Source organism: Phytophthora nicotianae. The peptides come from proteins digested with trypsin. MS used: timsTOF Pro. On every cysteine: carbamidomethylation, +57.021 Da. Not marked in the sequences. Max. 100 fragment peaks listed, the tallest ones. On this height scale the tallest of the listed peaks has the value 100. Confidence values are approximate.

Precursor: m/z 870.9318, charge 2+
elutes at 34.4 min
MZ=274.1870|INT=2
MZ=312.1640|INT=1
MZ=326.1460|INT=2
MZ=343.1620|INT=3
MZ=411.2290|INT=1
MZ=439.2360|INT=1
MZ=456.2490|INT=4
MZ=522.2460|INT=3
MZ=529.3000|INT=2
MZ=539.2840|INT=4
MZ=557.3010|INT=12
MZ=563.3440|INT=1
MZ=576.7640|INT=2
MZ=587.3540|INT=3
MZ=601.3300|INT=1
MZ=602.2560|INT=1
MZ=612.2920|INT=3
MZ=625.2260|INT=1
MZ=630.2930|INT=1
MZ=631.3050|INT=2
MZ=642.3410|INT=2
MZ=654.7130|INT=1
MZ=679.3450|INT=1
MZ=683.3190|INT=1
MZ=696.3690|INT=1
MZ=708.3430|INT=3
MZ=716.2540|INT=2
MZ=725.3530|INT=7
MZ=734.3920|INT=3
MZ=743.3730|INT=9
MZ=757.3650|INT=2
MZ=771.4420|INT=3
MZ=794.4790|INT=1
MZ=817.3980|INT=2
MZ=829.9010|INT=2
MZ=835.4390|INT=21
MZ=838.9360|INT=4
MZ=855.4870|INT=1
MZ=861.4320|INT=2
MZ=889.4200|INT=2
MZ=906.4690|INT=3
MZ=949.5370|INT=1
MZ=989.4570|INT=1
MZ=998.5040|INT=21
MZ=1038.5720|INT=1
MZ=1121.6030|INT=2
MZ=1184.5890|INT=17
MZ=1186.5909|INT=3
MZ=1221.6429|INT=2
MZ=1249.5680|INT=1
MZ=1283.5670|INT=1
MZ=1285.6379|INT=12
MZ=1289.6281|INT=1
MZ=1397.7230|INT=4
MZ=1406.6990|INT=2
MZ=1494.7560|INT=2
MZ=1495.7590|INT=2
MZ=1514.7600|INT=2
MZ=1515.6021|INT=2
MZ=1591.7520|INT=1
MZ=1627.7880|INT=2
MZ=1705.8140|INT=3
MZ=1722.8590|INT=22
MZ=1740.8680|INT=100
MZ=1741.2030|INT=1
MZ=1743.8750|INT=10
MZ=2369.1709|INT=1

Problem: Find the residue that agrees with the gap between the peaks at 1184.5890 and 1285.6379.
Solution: Difference 101.0489, in line with threonine (T) (residue mass 101.0477).

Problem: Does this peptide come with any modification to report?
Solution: Yes. Mods: oxidation on M9.

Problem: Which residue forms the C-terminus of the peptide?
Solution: The residue is arginine (R).

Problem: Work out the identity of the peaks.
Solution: {"274.19": "y2 +VR", "587.35": "y5 +EAL", "734.39": "y6 +M[Oxidation]", "835.44": "y7 +T", "998.50": "y8 +Y", "1184.59": "y9 +W", "1285.64": "y10 +T", "757.37": "y12^2 +DL", "1627.79": "y13 +N", "343.16": "b3 +LND", "456.25": "b4 +L", "557.30": "b5 +T", "743.37": "b6 +W", "1283.57": "b10", "771.44": "y7-64", "1495.76": "y12-18", "539.28": "b5-18", "725.35": "b6-18", "889.42": "b7-17", "529.30": "a5", "838.94": "prec-64^2", "1740.87": "prec"}

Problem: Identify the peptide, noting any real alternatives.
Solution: LNDLTWYTM[Oxidation]EALVR
Estimated probability: 99%

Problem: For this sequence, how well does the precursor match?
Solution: Referenced to the computed m/z of 870.9349, the error is -3.6 ppm.

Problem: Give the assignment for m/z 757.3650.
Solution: The ion y12^2 accounts for m/z 757.3650: the last 12 residues (DLTWYTMEALVR), charge 2+.

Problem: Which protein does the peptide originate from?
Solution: mitochondrial processing peptidase (L915_07832, W2GXQ1), residues 351 to 364 (shared; other genes: 1).